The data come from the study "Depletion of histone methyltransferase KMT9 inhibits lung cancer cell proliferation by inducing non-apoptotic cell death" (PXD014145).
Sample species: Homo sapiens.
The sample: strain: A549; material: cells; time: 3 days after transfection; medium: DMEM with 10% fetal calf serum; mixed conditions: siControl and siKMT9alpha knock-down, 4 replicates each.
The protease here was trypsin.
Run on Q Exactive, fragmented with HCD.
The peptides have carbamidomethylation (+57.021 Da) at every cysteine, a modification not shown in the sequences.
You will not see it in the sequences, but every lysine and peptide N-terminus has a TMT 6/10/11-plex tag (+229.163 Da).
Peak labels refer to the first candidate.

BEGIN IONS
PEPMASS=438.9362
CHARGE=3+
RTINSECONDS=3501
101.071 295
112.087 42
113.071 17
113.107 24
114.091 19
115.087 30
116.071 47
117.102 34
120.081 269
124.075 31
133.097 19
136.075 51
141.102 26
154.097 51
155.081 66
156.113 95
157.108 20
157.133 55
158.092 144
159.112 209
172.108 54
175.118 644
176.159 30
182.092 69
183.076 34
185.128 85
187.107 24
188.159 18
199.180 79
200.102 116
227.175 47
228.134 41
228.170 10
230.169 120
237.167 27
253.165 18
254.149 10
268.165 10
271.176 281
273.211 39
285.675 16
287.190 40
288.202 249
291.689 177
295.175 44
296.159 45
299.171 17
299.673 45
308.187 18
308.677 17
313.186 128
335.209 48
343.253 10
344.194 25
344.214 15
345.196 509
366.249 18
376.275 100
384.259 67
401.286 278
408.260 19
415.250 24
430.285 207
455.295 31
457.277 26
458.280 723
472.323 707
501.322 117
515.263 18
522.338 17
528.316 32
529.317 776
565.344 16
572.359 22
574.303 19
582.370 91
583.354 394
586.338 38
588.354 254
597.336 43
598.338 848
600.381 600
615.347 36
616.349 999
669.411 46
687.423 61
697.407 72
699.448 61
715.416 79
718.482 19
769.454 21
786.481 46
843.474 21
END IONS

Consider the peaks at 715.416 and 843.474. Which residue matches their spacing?
Spacing 128.058 -> glutamine (Q), residue mass 128.059.

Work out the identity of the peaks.
175.118: y(1) +R, 288.202: y(2) +L, 401.286: y(3) +L, 472.323: y(4) +A, 600.381: y(5) +Q, 699.448: y(6) +V, 786.481: y(7) +S, 345.196: b(1) +D, 458.280: b(2) +L, 529.317: b(3) +A, 616.349: b(4) +S, 715.416: b(5) +V, 843.474: b(6) +Q, 157.108: y(1)-H2O, 158.092: y(1)-NH3, 271.176: y(2)-NH3, 384.259: y(3)-NH3, 455.295: y(4)-NH3, 583.354: y(5)-NH3, 769.454: y(7)-NH3, 598.338: b(4)-H2O, 697.407: b(5)-H2O, 430.285: a(2), 501.322: a(3), 588.354: a(4), 687.423: a(5), 157.133: internal LA-CO, 159.112: internal SV-CO, 172.108: internal QA-CO, 185.128: internal LA, 187.107: internal SV, 199.180: internal LL-CO, 200.102: internal QA, 227.175: internal LL, 228.134: internal VQ, 299.171: internal VQA, 313.186: internal QAL, 101.071: Q immonium, 112.087: R-NH3 immonium, 230.169: intact tag

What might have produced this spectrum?
#1 DLASVQALLR 0.99

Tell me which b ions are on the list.
b1, b2, b3, b4, b5 and b6.